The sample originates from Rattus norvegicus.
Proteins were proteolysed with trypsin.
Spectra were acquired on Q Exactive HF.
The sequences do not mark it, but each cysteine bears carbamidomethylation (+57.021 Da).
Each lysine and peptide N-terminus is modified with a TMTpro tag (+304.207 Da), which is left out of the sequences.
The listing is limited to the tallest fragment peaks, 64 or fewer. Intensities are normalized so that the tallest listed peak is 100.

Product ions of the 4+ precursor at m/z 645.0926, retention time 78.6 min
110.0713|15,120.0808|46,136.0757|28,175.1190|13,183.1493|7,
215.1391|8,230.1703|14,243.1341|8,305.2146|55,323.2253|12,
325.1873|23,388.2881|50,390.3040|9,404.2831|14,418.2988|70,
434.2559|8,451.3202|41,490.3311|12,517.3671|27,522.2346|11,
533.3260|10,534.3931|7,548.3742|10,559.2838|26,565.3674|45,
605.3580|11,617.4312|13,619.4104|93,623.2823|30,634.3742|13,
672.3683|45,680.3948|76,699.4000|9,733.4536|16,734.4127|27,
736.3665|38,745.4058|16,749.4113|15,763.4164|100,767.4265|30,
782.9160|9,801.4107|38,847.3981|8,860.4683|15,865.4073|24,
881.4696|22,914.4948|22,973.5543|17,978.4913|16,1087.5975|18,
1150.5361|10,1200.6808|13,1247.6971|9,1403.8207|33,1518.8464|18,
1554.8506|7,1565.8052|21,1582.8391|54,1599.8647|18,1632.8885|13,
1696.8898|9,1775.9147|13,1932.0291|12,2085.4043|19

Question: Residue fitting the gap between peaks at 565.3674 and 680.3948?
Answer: Difference 115.0274, in line with aspartate (D) (residue mass 115.0269).

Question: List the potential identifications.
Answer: LFDSNNDGKLELTEM[Oxidation]AR
Est. probability: 99%
Alternatives: none close

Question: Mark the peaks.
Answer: imm. F 120.08 | y(1) 175.12 | cleaved tag 305.21 | a(1) 390.30 | b(1) 418.30 | y(4) 522.23 | y(5)-CH4SO 559.28 | b(2) 565.37 | int. DGK 605.36 | y(5) 623.28 | y(6)-CH4SO 672.37 | b(3) 680.39 | y(10)++ 734.41 | y(6) 736.37 | b(4)-H2O 749.41 | b(4) 767.43 | y(11)-H2O++ 782.92 | y(7)-CH4SO 801.41 | y(7)-H2O 847.40 | y(7) 865.41 | b(5) 881.47 | y(8)-CH4SO 914.49 | y(8) 978.49 | b(8)-NH3 1150.54 | y(10)-CH4SO 1403.82 | y(11)-CH4SO 1518.85 | y(11)-NH3 1565.81 | y(11) 1582.84 | b(9) 1599.86 | y(12)-CH4SO 1632.89 | y(12) 1696.89

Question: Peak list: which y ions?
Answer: y1, y4, y5, y6, y7, y8, y10, y11 and y12.

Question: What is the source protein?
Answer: Calbindin (Calb1, P07171), residues 153 to 169.

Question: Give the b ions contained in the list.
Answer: b1, b2, b3, b4, b5 and b9.